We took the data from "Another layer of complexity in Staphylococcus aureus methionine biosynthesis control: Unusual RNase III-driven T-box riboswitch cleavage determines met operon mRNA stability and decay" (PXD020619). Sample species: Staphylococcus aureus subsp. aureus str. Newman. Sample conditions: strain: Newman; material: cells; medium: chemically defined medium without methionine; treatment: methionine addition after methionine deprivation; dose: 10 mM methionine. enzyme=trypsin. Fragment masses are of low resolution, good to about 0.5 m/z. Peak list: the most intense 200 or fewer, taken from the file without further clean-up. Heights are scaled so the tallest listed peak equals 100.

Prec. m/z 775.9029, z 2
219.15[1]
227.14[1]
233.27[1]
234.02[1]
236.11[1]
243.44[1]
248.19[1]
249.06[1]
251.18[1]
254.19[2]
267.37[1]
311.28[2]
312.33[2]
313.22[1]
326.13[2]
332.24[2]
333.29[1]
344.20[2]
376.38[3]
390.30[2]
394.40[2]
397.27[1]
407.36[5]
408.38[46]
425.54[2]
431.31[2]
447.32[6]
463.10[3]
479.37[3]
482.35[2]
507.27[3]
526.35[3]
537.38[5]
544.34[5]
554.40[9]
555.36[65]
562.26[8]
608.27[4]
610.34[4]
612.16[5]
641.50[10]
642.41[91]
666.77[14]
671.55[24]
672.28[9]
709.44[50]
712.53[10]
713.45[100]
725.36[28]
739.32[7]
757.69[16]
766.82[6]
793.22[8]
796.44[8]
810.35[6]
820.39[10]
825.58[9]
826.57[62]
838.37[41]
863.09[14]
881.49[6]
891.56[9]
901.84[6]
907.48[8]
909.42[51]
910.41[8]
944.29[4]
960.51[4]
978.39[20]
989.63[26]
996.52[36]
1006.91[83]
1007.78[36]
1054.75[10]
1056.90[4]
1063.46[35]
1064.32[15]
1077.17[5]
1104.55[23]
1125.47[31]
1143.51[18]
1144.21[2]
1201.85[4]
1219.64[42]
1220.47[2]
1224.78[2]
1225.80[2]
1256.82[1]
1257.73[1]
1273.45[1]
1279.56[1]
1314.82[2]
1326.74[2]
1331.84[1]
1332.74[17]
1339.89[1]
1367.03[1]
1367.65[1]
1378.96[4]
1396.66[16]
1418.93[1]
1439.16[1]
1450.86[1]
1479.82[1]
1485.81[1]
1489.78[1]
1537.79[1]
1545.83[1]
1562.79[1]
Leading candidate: AFIDDYLASFPGVK[+8.0142]
Conf.: 0.99
PTMs: a heavy SILAC label on K14; Calculated monoisotopic mass: 1549.7908 Da; Bonds covered: 12 of 13; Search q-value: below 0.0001; Observed mass: 1549.791 Da; Residues the ladder does not order: A1-F2
Explained peaks:
  254.19 y2
  311.28 y3
  408.38 y4
  555.36 y5
  642.41 y6
  713.45 y7
  826.57 y8
  989.63 y9
  1104.55 y10
  1219.64 y11
  610.34 y11(2+)
  1332.74 y12
  666.77 y12(2+)
  332.24 b3
  447.32 b4
  562.26 b5
  725.36 b6
  838.37 b7
  909.42 b8
  996.52 b9
  1143.51 b10
  1396.66 b13
  537.38 y5-H2O
  544.34 b5-H2O
  820.39 b7-H2O
  891.56 b8-H2O
  978.39 b9-H2O
  1125.47 b10-H2O
  810.35 a7
  881.49 a8
  910.41 b8 M+1
  1220.47 y11 M+1